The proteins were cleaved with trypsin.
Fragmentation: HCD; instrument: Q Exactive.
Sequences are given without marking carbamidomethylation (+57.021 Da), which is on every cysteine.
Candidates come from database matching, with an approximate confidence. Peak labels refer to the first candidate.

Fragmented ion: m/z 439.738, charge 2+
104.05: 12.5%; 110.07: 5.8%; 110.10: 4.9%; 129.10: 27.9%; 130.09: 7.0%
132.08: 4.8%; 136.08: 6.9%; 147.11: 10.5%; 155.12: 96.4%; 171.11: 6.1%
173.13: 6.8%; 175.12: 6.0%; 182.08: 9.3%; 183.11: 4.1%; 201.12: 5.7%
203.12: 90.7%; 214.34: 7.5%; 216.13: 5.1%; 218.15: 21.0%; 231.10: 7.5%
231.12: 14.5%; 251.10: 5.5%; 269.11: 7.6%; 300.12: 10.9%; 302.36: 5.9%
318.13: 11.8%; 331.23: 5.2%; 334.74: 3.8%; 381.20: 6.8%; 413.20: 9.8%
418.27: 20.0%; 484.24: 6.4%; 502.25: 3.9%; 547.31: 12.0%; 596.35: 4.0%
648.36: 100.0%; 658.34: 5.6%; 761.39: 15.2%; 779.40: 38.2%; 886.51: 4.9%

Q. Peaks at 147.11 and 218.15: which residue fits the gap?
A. Observed difference: 71.04. Matching residue: alanine (A). Residue mass: 71.04.

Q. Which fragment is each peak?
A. 648.36: y6; 203.12: a2; 779.40: y7; 129.10: y1-H2O; 218.15: y2; 418.27: y4; 761.39: y7-H2O; 231.12: b2; 104.05: imm. M; 547.31: y5; 318.13: internal TES; 300.12: internal TES-H2O; 147.11: y1; 231.10: internal TE; 130.09: y1-NH3; 381.20: y7-H2O²⁺; 201.12: y2-NH3; 331.23: y3

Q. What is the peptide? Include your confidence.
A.
1) VMTESIAK (confidence 0.99)

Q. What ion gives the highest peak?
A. Peak m/z 648.36 -> y6: the last 6 residues (TESIAK), charge 1+.

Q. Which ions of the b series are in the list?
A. b2.

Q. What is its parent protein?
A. NAD(P) transhydrogenase subunit beta (JBJ86_10975, A0AAN5PHP3), residues 453 to 460 (not unique: other genes encoding it, 4).